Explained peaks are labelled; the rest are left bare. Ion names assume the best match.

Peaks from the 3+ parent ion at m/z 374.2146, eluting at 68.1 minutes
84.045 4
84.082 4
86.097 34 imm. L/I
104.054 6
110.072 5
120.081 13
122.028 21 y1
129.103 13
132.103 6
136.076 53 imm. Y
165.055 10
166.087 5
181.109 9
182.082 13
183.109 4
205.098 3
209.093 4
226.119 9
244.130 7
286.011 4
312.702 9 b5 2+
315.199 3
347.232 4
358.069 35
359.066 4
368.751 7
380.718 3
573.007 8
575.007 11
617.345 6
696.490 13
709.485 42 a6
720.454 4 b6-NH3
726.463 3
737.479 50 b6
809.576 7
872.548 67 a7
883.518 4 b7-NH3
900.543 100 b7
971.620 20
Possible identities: {"RPRLTIYVC": 0.99}
PTMs: none
Chemical formula: C50H85N15O12S
Mass error: -0.3 ppm
Share of listed intensity explained: 61%
Precursor neutral mass: 1119.622 Da

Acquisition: Source species: Homo sapiens. Recorded for this sample: material: ovarian tumor tissue; clinical group: high-grade serous ovarian carcinoma; extract: MHC class I immunoprecipitated peptides (W6/32). Protease treatment was omitted before the peptides were measured. Measured on Q Exactive HF.